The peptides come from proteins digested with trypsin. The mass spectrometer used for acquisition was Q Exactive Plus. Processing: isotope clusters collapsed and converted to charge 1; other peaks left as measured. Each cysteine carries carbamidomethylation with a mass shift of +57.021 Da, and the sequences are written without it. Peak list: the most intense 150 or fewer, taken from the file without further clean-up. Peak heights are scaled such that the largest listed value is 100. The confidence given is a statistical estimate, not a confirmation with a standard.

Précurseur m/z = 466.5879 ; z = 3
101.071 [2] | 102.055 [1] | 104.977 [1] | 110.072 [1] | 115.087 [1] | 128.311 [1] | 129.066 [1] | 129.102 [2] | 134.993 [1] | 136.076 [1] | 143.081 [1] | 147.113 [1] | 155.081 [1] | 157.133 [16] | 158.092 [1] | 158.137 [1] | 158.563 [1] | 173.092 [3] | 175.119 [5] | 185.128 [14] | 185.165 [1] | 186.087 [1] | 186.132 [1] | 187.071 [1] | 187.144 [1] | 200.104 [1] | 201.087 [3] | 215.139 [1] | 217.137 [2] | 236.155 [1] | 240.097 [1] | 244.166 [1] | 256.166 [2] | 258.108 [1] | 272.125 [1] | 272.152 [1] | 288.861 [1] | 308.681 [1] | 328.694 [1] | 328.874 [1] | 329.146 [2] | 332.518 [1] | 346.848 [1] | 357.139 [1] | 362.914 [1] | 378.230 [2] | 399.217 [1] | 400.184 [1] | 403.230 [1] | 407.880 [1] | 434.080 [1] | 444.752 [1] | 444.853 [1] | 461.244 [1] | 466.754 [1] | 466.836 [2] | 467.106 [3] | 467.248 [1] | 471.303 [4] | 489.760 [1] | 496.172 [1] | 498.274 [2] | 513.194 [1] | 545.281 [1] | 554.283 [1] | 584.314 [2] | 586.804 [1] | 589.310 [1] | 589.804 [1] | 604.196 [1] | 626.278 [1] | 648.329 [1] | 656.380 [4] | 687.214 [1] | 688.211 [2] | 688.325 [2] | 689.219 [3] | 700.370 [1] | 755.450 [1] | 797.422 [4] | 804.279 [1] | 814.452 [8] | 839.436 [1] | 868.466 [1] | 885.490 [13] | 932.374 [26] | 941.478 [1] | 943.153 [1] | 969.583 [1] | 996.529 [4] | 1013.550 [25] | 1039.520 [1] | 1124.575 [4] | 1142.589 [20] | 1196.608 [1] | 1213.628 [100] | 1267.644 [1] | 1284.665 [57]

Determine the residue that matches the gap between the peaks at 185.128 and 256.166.
The observed gap, 71.038, agrees with the residue mass of alanine (A), 71.037.

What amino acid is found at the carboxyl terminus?
Arginine, symbol R.

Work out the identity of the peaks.
y1 (175.12) | y3 (403.23) | y5^2 (308.68) | y7 (814.45) | y8 (885.49) | y9 (1013.55) | y10 (1142.59) | y11 (1213.63) | y12 (1284.67) | b2 (185.13) | b3 (256.17) | y1-NH3 (158.09) | y6-NH3 (700.37) | y7-NH3 (797.42) | y7-NH3^2 (399.22) | y8-NH3 (868.47) | y9-NH3 (996.53) | y10-H2O (1124.58) | y11-NH3 (1196.61) | y12-NH3 (1267.64) | a2 (157.13) | internal AA-CO (115.09) | internal AA (143.08) | internal AE-CO (173.09) | internal QA (200.10) | internal AE (201.09) | internal EQ-H2O (240.10) | internal EQ (258.11) | internal AAE (272.13) | internal AEQ (329.15) | internal AAEQ (400.18) | imm(Q) (101.07) | imm(E) (102.06) | a2 13C (158.14) | b2 13C (186.13)

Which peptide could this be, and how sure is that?
#1 LAAEQAPTGRVER | 0.99

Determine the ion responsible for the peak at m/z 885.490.
The peak at m/z 885.490 is assigned to y8, which represents the last 8 residues (APTGRVER), charge 1+.